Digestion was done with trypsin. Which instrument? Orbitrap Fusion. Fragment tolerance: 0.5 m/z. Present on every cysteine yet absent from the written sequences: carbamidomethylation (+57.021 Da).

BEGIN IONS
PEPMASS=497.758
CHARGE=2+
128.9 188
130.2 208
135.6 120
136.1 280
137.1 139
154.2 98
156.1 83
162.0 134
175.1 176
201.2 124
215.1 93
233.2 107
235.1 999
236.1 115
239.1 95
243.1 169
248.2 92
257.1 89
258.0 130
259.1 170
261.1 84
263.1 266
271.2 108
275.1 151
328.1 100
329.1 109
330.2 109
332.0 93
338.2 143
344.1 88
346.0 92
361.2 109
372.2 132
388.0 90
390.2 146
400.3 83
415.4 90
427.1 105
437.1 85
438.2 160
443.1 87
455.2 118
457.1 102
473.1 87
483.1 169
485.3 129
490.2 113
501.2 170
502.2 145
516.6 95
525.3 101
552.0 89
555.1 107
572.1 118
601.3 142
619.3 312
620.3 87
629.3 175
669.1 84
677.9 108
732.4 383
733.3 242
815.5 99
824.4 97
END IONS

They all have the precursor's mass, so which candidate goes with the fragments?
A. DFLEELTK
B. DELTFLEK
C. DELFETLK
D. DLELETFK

Answer: A
Count the b and y ions that match: 6 for A, 0 for B, 2 for C and 1 for D.

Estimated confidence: 0.99
Ion assignments:
| m/z | ion |
|---|---|
| 235.1 | a2 |
| 732.4 | y6 |
| 619.3 | y5 |
| 263.1 | b2 |
| 490.2 | y4 |
| 361.2 | y3 |
| 248.2 | y2 |
| 620.3 | y5 isotope |